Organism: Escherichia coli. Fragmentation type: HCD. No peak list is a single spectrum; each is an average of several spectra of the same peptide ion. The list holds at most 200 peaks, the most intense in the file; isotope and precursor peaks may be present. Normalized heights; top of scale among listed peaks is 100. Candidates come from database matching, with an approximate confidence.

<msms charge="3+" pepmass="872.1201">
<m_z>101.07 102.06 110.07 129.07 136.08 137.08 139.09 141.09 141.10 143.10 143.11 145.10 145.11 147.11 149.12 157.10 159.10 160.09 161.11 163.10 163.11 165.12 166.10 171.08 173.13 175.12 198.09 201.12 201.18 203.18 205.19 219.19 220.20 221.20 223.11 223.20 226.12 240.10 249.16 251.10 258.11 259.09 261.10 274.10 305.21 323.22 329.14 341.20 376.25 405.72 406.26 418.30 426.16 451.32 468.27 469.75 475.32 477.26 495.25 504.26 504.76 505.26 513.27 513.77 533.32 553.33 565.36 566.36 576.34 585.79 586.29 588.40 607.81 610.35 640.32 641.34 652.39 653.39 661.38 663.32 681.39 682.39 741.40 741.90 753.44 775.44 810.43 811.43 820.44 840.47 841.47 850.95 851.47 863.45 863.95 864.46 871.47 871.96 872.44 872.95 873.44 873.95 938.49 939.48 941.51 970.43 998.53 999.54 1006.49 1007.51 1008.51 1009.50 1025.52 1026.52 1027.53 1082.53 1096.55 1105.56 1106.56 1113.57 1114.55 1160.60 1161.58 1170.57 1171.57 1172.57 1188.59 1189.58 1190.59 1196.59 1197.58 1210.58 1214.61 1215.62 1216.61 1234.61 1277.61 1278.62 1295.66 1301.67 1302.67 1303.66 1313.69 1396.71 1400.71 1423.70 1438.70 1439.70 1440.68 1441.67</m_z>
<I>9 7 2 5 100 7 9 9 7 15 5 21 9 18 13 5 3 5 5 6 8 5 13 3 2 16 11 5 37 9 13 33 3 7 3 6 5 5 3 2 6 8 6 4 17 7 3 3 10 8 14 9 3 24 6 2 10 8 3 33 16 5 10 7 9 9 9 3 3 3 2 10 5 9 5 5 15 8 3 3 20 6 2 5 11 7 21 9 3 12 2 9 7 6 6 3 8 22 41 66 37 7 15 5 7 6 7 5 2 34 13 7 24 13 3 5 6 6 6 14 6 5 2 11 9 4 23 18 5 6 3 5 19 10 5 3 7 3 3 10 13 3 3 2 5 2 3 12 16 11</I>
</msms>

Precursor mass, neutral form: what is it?
M = (m/z − 1.00728) × 3 = 2613.338 Da.

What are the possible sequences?
[iTRAQ8plex]-TFGAEQSYIVTN[Deamidated]GTSTSNK[iTRAQ8plex], probability 99%

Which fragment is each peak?
101.07 → imm Q
102.06 → imm E
129.07 → GA internal
136.08 → imm Y
137.08 → imm Y iso1
173.13 → VT-CO internal
201.12 → VT internal
223.11 → SY-CO internal
240.10 → EQ-H2O internal
251.10 → SY internal
258.11 → EQ internal
274.10 → TN[Deamidated]G internal
305.21 → whole tag
329.14 → AEQ internal
406.26 → b1
451.32 → y1
553.33 → b2
565.36 → y2
566.36 → y2 iso1
607.81 → y9 2+
610.35 → b3
652.39 → y3
653.39 → a4
681.39 → b4
682.39 → b4 iso1
753.44 → y4
810.43 → b5
811.43 → b5 iso1
840.47 → y5
841.47 → y5 iso1
938.49 → b6
939.48 → b6 iso1
941.51 → y6
998.53 → y7
999.54 → y7 iso1
1007.51 → b7-H2O
1008.51 → b7-H2O iso1
1009.50 → b7-H2O iso2
1025.52 → b7
1026.52 → b7 iso1
1027.53 → b7 iso2
1096.55 → y8-NH3
1113.57 → y8
1114.55 → y8 iso1
1160.60 → a8
1161.58 → a8 iso1
1170.57 → b8-H2O
1171.57 → b8-H2O iso1
1172.57 → b8-H2O iso2
1188.59 → b8
1189.58 → b8 iso1
1190.59 → b8 iso2
1196.59 → y9-H2O
1197.58 → y9-H2O iso1
1214.61 → y9
1215.62 → y9 iso1
1216.61 → y9 iso2
1295.66 → y10-H2O
1301.67 → b9
1302.67 → b9 iso1
1303.66 → b9 iso2
1313.69 → y10
1400.71 → b10